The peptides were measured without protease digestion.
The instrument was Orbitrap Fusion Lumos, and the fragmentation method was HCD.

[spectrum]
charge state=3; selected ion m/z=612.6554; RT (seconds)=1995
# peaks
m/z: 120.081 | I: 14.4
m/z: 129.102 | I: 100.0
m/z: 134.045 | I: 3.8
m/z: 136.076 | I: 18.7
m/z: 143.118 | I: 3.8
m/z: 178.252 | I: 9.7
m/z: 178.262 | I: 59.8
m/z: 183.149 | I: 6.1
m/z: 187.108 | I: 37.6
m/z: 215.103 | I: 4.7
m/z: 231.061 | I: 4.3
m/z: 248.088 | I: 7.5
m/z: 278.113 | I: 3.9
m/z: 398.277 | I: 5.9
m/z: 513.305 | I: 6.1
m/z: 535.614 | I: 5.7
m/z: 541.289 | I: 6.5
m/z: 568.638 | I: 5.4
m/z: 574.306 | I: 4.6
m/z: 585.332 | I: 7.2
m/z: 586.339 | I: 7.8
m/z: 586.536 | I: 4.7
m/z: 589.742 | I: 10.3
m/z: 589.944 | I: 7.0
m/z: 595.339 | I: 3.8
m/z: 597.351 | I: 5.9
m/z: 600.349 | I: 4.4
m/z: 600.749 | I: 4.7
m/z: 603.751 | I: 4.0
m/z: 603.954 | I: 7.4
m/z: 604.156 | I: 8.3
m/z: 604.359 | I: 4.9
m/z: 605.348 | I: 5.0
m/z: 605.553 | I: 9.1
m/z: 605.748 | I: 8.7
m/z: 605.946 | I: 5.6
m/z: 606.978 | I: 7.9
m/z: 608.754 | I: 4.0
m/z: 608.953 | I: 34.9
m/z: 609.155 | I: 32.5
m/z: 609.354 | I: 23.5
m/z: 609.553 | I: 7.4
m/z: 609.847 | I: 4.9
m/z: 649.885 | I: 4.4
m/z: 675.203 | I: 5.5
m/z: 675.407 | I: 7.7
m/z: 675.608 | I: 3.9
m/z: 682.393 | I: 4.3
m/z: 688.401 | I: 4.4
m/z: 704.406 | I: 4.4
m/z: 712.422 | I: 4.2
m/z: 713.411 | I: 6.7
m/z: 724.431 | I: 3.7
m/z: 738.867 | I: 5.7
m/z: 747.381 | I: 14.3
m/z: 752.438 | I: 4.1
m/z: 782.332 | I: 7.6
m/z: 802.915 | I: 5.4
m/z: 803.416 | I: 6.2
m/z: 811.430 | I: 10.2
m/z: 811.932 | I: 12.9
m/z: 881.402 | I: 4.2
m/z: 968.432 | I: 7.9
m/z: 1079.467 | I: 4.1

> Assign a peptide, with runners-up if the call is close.
DVKGIKVQSVDKQYND
Probability: 99%
Other contenders: none

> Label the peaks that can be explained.
134.05 -> y1; 136.08 -> imm Y; 187.11 -> a2; 215.10 -> b2; 231.06 -> y2-NH3; 248.09 -> y2; 398.28 -> int VKGI; 513.31 -> b5; 541.29 -> y14+++; 585.33 -> b11++; 606.98 -> precursor-NH3+++; 704.41 -> b13-H2O++; 713.41 -> b13++; 738.87 -> y13-NH3++; 747.38 -> y13++; 782.33 -> y6; 802.92 -> y14-NH3++; 803.42 -> y14-NH3++ isotope; 811.43 -> y14++; 811.93 -> y14++ isotope; 881.40 -> y7; 968.43 -> y8; 1079.47 -> y9-NH3